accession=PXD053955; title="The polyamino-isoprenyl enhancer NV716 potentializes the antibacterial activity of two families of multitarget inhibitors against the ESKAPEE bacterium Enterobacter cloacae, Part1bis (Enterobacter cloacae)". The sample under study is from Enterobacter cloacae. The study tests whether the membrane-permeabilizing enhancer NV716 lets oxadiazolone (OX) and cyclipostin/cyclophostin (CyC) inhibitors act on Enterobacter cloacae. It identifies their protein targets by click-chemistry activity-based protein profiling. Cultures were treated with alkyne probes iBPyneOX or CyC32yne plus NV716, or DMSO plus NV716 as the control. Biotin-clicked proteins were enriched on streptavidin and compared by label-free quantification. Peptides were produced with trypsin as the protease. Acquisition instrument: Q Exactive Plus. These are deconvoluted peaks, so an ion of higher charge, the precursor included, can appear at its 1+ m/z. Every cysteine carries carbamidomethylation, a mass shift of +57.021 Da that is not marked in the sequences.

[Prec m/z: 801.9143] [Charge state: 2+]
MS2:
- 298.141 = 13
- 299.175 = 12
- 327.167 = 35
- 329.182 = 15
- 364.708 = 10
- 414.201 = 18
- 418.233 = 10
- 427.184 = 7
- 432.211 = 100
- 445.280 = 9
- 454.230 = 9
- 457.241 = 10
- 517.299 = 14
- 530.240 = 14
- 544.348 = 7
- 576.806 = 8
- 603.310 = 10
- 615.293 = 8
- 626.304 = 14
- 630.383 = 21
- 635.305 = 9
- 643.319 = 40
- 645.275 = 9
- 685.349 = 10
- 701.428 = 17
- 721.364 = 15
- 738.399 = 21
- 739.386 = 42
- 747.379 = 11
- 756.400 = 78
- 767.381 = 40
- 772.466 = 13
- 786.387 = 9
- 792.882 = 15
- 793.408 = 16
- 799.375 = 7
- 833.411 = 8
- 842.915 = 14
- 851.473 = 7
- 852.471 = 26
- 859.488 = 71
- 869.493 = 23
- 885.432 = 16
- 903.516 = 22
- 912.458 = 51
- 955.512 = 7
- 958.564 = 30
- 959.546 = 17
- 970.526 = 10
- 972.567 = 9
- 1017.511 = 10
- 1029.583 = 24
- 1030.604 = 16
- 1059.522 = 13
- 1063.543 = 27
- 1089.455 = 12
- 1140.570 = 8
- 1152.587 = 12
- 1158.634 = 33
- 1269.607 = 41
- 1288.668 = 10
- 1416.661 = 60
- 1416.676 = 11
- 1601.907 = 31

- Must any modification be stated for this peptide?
  Modifications to report: none.

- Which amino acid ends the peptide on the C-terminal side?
  K, lysine.

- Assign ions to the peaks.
  y4 at 445.280; y5 at 544.348; y7 at 772.466; y8 at 859.488; y9 at 958.564; y10 at 1029.583; y11 at 1158.634; b6 at 645.275; b3-H2O at 298.141; b4-H2O at 427.184; parent-NH3(2+) at 793.408

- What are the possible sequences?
  ESVEEAVSEVVNALK
Est. probability: 99%
Competing matches: none found

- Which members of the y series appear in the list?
  y4, y5, y7, y8, y9, y10 and y11.